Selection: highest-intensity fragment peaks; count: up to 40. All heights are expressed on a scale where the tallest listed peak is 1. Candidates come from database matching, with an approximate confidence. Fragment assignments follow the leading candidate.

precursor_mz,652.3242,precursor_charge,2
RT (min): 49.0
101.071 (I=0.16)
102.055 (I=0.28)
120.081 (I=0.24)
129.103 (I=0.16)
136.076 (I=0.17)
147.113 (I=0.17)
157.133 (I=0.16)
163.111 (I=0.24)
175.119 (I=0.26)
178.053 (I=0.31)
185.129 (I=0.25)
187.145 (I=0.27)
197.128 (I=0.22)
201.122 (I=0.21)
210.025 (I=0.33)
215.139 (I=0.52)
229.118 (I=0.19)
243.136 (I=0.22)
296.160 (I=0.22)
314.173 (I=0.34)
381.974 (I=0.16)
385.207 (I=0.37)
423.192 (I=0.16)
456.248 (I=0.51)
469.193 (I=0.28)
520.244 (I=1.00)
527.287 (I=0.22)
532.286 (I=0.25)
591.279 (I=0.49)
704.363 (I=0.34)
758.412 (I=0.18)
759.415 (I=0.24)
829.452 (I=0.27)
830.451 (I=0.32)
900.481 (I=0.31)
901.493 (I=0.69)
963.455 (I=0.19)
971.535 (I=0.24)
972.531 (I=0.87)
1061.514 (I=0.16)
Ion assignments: 147.113: y1+, 423.192: y3+, 520.244: y4+, 591.279: y5+, 704.363: y6+, 1061.514: y9+, 243.136: b2+, 129.103: y1-H2O+, 456.248: y4-CH4SO+, 469.193: b4-H2O+, 102.055: a1+, 215.139: a2+
First choice: ELEDLLAPM(+15.99)EK - high, 99%
Modified residues: oxidation on M9; Elemental formula: C56H94N12O21S; Neutral mass: 1302.634 Da; Order taken from the database: E1-L2, E3-L5, M9-E10

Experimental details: The protease used was trypsin. Instrument used: Q Exactive. Fragmentation used: HCD.